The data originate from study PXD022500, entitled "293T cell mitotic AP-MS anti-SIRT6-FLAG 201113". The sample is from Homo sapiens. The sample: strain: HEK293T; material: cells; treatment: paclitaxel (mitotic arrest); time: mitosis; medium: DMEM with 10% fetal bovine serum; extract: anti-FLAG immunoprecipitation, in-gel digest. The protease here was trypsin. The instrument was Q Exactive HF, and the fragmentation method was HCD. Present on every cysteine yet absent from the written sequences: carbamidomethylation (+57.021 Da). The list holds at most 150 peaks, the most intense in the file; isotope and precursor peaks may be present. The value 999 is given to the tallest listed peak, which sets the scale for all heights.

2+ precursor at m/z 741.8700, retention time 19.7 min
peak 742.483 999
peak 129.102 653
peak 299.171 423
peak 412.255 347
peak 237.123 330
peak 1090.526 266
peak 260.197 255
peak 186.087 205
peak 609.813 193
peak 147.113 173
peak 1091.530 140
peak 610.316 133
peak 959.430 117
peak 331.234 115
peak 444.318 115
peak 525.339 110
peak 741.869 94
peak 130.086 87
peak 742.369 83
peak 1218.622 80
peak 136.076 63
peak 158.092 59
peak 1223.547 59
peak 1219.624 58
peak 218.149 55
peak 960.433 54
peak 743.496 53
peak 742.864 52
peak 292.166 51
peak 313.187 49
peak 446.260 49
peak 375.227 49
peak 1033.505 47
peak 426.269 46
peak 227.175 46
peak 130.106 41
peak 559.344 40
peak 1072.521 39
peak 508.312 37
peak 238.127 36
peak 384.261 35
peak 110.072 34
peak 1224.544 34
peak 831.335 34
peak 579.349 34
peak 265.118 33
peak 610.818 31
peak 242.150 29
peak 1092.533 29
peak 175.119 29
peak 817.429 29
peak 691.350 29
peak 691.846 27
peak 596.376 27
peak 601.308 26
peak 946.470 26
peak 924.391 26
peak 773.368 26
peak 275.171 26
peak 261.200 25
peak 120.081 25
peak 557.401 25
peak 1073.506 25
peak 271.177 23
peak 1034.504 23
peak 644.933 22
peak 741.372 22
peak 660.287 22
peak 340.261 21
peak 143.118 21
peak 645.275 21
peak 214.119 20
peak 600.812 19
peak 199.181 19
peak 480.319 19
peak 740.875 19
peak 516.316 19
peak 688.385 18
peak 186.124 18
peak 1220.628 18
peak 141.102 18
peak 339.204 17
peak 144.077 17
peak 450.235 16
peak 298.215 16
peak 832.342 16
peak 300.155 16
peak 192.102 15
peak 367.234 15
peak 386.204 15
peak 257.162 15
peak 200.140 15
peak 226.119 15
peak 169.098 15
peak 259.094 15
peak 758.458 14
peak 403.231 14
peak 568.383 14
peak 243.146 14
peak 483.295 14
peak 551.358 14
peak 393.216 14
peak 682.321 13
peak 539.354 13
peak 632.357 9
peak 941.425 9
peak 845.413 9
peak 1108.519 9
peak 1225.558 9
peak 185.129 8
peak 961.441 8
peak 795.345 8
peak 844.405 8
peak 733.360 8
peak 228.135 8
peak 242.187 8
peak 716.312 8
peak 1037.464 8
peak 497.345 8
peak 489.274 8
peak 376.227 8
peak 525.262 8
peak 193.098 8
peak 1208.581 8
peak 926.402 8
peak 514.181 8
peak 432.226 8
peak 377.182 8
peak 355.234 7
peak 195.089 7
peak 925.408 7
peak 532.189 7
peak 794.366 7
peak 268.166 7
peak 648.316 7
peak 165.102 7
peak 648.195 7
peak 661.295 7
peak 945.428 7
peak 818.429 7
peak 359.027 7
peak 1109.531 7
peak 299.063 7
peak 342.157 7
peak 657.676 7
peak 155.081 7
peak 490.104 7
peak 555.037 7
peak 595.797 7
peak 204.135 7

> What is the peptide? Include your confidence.
  TYKGSEEELADIK | 0.99

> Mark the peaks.
129.102 (y1-H2O+), 130.086 (y1-NH3+), 130.106 (y1-H2O+ 13C), 136.076 (immonium Y), 147.113 (y1+), 237.123 (a2+), 238.127 (a2+ 13C), 242.187 (y2-H2O+), 260.197 (y2+), 261.200 (y2+ 13C), 265.118 (b2+), 300.155 (internal-LAD), 375.227 (y3+), 376.227 (y3+ 13C), 393.216 (b3+), 432.226 (b4-H2O+), 446.260 (y4+), 450.235 (b4+), 559.344 (y5+), 600.812 (y11-H2O++), 601.308 (y11-NH3++), 609.813 (y11++), 610.316 (y11++ 13C), 610.818 (y11++ 13C2), 688.385 (y6+), 691.350 (y12++), 691.846 (y12++ 13C), 733.360 (p-NH3++), 741.869 (p++), 742.369 (p++ 13C), 742.864 (p++ 13C2), 795.345 (b7+), 817.429 (y7+), 818.429 (y7+ 13C), 924.391 (b8+), 946.470 (y8+), 1033.505 (y9+), 1034.504 (y9+ 13C), 1072.521 (y10-H2O+), 1073.506 (y10-NH3+), 1090.526 (y10+), 1091.530 (y10+ 13C), 1092.533 (y10+ 13C2), 1108.519 (b10+), 1109.531 (b10+ 13C), 1218.622 (y11+), 1219.624 (y11+ 13C), 1220.628 (y11+ 13C2), 1223.547 (b11+), 1224.544 (b11+ 13C)

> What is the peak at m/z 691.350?
m/z 691.350 = y12++; the last 12 residues (YKGSEEELADIK), charge 2+.

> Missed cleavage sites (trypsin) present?
1 left uncut: after K3.

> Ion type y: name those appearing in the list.
y1, y2, y3, y4, y5, y6, y7, y8, y9, y10, y11 and y12.